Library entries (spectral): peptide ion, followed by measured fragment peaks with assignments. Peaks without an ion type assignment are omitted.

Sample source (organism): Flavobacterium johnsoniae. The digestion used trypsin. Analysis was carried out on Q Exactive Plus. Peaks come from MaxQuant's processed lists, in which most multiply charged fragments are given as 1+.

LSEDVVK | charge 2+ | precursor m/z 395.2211
<peaks>
86.097 ... 100 (immonium L/I);
676.350 ... 39 (y6);
72.081 ... 20 (immonium V);
589.319 ... 12 (y5);
147.112 ... 10 (y1);
173.128 ... 10 (a2);
201.123 ... 8 (b2);
246.181 ... 8 (y2);
431.177 ... 8 (int SEDV);
332.108 ... 8 (int SED);
129.102 ... 7 (y1-H2O);
84.081 ... 5 (immonium K-NH3);
130.086 ... 4 (y1-NH3);
460.273 ... 4 (y4);
345.246 ... 3 (y3);
102.055 ... 3 (immonium E);
88.040 ... 2 (immonium D);
344.144 ... 2 (int EDV);
60.045 ... 2 (immonium S);
183.112 ... 1 (b2-H2O);
84.045 ... 1 (immonium E-H2O)
</peaks>
How sure: 99%

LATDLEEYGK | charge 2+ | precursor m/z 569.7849
<peaks>
86.097 ... 100 (immonium L/I);
136.076 ... 35 (immonium Y);
129.102 ... 31 (y1-H2O);
84.081 ... 26 (immonium K-NH3);
157.133 ... 24 (a2);
954.442 ... 15 (y8);
738.356 ... 15 (y6);
147.112 ... 14 (y1);
130.086 ... 13 (y1-NH3);
367.196 ... 11 (y3);
185.129 ... 8 (b2);
204.133 ... 6 (y2)
</peaks>
How sure: 99%

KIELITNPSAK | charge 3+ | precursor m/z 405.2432
<peaks>
86.097 ... 100 (immonium L/I);
84.081 ... 56 (immonium K-NH3);
129.102 ... 52 (y1-H2O);
402.233 ... 35 (y4);
484.314 ... 24 (b4);
130.086 ... 21 (y1-NH3);
147.113 ... 21 (y1);
617.325 ... 21 (y6);
200.139 ... 15 (y2-H2O);
201.620 ... 10 (y4++);
305.182 ... 8 (y3);
87.056 ... 6 (immonium N)
</peaks>
How sure: 99%

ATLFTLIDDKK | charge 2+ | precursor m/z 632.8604
<peaks>
832.478 ... 100 (y7);
979.541 ... 69 (y8);
268.165 ... 65 (b3-H2O);
129.102 ... 34 (y1-H2O);
120.081 ... 33 (immonium F);
731.428 ... 29 (y6);
505.264 ... 28 (y4);
618.348 ... 27 (y5);
275.208 ... 25 (y2);
173.092 ... 24 (b2);
215.139 ... 19 (int TL);
1092.625 ... 19 (y9);
147.113 ... 18 (y1);
187.144 ... 14 (int TL-CO);
286.176 ... 12 (b3);
145.097 ... 12 (a2);
961.537 ... 11 (y8-H2O);
130.086 ... 10 (y1-NH3);
390.233 ... 9 (y3);
249.123 ... 8 (int FT);
490.276 ... 7 (y8++);
546.818 ... 6 (y9++);
623.854 ... 5 (precursor-H2O++);
362.207 ... 4 (int TLF);
344.195 ... 4 (int TLF-H2O);
537.808 ... 4 (y9-H2O++);
516.284 ... 4 (b5-H2O)
</peaks>
How sure: 99%